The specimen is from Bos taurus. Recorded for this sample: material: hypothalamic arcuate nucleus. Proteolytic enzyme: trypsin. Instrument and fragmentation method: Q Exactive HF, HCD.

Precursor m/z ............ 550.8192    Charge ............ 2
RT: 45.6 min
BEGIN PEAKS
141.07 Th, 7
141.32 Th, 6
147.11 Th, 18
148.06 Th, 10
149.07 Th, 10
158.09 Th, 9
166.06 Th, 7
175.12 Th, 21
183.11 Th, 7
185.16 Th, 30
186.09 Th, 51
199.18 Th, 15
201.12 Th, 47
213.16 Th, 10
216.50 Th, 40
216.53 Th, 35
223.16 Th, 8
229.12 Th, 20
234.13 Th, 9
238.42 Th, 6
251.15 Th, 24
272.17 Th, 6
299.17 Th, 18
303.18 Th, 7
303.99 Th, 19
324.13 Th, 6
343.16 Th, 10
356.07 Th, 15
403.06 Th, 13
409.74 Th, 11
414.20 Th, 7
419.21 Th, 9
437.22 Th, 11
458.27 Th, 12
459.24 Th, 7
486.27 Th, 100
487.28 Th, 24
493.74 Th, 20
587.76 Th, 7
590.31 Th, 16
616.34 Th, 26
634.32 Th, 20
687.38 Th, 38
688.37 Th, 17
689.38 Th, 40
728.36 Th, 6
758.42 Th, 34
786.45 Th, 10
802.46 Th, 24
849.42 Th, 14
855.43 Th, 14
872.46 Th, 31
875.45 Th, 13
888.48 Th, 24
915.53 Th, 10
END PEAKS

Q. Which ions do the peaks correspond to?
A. 147.11 [y1 +K]; 590.31 [y5]; 689.38 [y6 +V]; 802.46 [y7 +I]; 186.09 [b2 +AN]; 299.17 [b3 +I]; 158.09 [a2]

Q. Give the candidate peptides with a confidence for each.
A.
  ANIIVVDTQK, probability 99%
Likely co-fragmented peptide: DLNAAEALQR/2 at m/z 550.79, with 175.12 [y1]; 229.12 [b2]; 303.18 [y2]; 343.16 [b3]; 414.20 [b4]; 616.34 [y5]; 687.38 [y6]; 758.42 [y7]; 872.46 [y8]